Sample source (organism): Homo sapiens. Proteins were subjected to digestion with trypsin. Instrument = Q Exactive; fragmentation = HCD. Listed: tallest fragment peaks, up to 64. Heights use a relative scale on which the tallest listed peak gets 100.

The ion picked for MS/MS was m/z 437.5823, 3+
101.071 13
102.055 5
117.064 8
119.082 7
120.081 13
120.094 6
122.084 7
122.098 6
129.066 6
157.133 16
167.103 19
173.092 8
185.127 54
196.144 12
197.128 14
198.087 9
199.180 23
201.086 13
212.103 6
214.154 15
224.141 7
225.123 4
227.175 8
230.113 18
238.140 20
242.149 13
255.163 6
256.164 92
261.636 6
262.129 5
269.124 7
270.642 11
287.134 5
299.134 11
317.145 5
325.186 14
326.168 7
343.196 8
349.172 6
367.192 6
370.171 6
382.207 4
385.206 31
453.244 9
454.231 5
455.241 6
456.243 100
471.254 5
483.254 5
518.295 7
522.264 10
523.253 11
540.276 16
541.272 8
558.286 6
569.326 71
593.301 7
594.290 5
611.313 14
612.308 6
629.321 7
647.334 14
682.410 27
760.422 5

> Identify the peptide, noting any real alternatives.
QITQSALLAEAR(+10)
Est. probability: 99%

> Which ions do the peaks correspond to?
185.127 [y(1)], 256.164 [y(2)], 385.206 [y(3)], 456.243 [y(4)], 569.326 [y(5)], 682.410 [y(6)], 242.149 [b(2)], 343.196 [b(3)], 471.254 [b(4)], 558.286 [b(5)], 629.321 [b(6)], 367.192 [y(3)-H2O], 224.141 [b(2)-H2O], 225.123 [b(2)-NH3], 325.186 [b(3)-H2O], 326.168 [b(3)-NH3], 453.244 [b(4)-H2O], 454.231 [b(4)-NH3], 540.276 [b(5)-H2O], 611.313 [b(6)-H2O], 101.071 [a(1)], 214.154 [a(2)], 173.092 [internal AE-CO], 199.180 [internal LL-CO], 201.086 [internal AE], 212.103 [internal TQ-H2O], 227.175 [internal LL], 230.113 [internal TQ], 269.124 [internal QSA-H2O], 287.134 [internal QSA], 299.134 [internal TQS-H2O], 317.145 [internal TQS], 102.055 [immonium E]

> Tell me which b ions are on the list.
b2, b3, b4, b5 and b6.

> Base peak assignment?
The peak at m/z 456.243 belongs to y(4), i.e. the last 4 residues (AEAR), charge 1+.

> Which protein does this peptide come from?
DNA-dependent protein kinase catalytic subunit (PRKDC, P78527), residues 2951 to 2962.